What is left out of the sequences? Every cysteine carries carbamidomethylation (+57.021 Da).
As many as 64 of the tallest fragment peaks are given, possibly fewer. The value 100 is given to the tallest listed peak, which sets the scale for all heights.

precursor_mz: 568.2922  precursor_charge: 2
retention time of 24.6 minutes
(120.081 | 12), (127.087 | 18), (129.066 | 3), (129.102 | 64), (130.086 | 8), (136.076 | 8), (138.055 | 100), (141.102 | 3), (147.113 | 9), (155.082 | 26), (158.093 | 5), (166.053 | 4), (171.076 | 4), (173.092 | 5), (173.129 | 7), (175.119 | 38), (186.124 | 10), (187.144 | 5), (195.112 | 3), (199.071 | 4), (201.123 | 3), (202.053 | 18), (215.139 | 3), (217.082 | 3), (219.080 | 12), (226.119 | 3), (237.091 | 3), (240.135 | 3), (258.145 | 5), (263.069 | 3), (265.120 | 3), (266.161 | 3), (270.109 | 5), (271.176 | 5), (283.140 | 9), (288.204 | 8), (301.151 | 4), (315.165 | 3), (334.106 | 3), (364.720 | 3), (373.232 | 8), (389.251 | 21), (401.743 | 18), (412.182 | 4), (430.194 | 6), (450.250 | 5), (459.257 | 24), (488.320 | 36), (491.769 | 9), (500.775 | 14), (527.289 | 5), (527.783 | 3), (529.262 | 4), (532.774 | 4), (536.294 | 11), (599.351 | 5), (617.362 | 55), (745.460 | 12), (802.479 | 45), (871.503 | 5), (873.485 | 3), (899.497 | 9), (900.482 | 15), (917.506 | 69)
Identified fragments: 917.506 y8; 617.362 y5; 802.479 y7; 175.119 y1; 488.320 y4; 155.082 b2-CH4SO; 459.257 y8(2+); 389.251 y3; 401.743 y7(2+); 900.482 y8-NH3; 500.775 y9-CH4SO(2+); 745.460 y6; 219.080 b2; 536.294 p-CH4SO(2+); 186.124 int. GK; 899.497 y8-H2O; 373.232 y6(2+); 288.204 y2; 173.129 int. VT-CO; 430.194 int. N[+0.9840]GKE; 187.144 int. TI-CO; 599.351 y5-H2O; 270.109 b3-CH4SO; 450.250 y8-H2O(2+); 158.093 y1-NH3; 271.176 y2-NH3; 258.145 int. KE; 532.774 y9(2+); 301.151 int. N[+0.9840]GK; 215.139 int. TI; 201.123 int. VT; 263.069 int. M[+15.9949]N[+0.9840]; 315.165 int. GKE; 334.106 b3; 240.135 int. KE-H2O; 364.720 y6-NH3(2+)
Best match: AM[+15.9949]N[+0.9840]GKEVTIR (prob. 0.99)
Calculated monoisotopic mass: 1134.5703 Da; Precursor error: -0.4 ppm; Bonds covered: 9 of 9; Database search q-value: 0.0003; Protein match: Pyruvate, phosphate dikinase (TDE_0844, Q73PF5); Organism: Treponema denticola; Order not fixed by the main ion series: none

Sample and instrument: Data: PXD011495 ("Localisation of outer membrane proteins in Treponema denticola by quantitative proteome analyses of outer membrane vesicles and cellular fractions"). The sample was taken from Treponema denticola ATCC 35405. The sample: strain: ATCC 35405. Cleavage enzyme: trypsin. Spectrometer: Q Exactive.